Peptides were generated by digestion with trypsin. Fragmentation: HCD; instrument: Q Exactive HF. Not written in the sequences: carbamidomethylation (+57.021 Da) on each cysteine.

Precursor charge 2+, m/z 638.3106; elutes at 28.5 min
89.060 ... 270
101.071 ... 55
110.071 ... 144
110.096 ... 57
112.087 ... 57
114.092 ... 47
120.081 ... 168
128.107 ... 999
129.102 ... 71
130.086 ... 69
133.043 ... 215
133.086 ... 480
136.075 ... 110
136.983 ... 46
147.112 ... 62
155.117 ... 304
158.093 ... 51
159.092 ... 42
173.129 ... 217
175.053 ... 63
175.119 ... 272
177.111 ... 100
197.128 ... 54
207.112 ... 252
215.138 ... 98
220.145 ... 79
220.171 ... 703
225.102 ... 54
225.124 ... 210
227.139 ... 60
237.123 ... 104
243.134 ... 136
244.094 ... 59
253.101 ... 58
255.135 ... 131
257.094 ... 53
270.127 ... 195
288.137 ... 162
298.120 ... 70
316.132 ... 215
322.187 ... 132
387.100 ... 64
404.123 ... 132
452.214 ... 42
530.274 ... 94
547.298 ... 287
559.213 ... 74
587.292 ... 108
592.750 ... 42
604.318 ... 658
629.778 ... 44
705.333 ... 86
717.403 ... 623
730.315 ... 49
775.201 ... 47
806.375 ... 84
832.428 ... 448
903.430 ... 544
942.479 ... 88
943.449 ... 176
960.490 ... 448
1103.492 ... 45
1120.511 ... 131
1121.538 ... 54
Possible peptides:
1. [+42.0106]-LCQDLGPGAFR (80%)
Fragment assignments:
175.119: y1
322.187: y2
547.298: y5
604.318: y6
717.403: y7
832.428: y8
960.490: y9
1120.511: y10
316.132: b2
559.213: b4
158.093: y1-NH3
530.274: y5-NH3
587.292: y6-NH3
942.479: y9-H2O
1103.492: y10-NH3
298.120: b2-H2O
128.107: a1
288.137: a2
244.094: int(QD)
404.123: int(CQD)
101.071: immonium Q
112.087: immonium R-NH3
120.081: immonium F
133.043: immonium C(cam)